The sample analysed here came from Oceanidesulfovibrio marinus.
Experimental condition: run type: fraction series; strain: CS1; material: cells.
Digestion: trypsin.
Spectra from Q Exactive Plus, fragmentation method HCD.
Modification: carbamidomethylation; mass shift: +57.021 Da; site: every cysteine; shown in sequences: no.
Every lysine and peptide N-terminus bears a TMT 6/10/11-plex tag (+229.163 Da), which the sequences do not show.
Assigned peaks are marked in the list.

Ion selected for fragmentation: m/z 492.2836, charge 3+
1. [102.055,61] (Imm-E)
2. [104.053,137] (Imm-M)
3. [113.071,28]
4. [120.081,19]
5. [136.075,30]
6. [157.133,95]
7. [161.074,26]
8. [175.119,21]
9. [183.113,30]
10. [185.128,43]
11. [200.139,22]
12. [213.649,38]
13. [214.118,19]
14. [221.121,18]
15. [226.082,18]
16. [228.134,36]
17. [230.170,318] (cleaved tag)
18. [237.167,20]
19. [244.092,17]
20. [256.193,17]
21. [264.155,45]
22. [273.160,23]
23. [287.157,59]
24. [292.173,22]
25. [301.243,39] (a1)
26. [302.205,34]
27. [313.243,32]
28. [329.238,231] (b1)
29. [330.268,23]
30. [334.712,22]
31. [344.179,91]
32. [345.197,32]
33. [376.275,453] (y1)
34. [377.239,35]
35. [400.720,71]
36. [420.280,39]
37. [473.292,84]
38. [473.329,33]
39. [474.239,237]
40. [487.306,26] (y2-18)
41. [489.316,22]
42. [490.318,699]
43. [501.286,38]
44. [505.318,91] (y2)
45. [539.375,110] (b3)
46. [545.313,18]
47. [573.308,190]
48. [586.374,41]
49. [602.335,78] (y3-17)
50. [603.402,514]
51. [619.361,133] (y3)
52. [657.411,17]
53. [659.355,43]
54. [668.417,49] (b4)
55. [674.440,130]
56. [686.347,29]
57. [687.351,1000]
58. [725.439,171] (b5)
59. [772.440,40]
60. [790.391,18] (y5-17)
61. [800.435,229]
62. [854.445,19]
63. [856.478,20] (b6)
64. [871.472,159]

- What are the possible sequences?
  1. VPLEGMNEK: 0.99
Further peaks fit a co-eluting peptide: DEVNLALNK, charge 3, m/z 491.96; its peaks: 474.24 -> b2 | 490.32 -> y2 | 573.31 -> b3 | 603.40 -> y3 | 674.44 -> y4 | 687.35 -> b4 | 800.44 -> b5 | 871.47 -> b6